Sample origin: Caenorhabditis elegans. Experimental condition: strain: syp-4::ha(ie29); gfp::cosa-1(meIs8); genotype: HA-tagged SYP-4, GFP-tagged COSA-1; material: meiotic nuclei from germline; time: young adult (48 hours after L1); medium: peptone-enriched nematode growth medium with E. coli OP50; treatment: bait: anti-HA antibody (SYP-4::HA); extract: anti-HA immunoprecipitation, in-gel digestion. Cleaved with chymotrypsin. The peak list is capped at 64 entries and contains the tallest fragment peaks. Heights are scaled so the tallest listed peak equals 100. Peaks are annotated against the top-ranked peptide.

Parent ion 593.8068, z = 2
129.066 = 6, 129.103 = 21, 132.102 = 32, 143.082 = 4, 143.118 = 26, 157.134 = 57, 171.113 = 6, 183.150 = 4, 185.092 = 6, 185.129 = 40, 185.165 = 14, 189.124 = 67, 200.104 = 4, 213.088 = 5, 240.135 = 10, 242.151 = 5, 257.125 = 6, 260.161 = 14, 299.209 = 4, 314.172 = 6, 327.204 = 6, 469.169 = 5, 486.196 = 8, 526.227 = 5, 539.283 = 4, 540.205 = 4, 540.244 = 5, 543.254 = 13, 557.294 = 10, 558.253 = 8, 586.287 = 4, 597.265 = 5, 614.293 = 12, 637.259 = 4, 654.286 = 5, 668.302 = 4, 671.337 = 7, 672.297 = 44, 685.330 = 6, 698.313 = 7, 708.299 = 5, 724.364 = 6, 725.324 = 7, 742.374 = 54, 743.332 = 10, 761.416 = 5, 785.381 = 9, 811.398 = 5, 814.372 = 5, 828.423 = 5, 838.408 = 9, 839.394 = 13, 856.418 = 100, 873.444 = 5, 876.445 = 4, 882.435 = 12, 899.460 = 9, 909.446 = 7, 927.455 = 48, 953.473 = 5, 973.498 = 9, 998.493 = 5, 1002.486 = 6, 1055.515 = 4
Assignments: y1 132.102, y2 189.124, y3 260.161, y10 873.444, y11 1002.486, b2 185.129, b3 314.172, b5 557.294, b7 671.337, b8 742.374, b9 856.418, b10 927.455, b11 998.493, b12 1055.515, y2-H2O 171.113, y3-H2O 242.151, b5-H2O 539.283, b8-H2O 724.364, b9-H2O 838.408, b9-NH3 839.394, b10-H2O 909.446, a2 157.134, a9 828.423, a10 899.460, internal-GA 129.066, internal-AA 143.082, internal-AAG 200.104, internal-ANA 257.125
Top candidate: ALEKDGGANAAGL
Probability correct: 99%
Could also be: none
Mods: none; Molecular formula: C49H83N15O19; Monoisotopic mass: 1185.5990 Da; Precursor mass error: +0.1 ppm; Matched intensity: 64%; Backbone bonds with an ion: 9 of 12; Measured neutral mass: 1185.599 Da; Residues the ladder does not order: A1-L2, K4-D5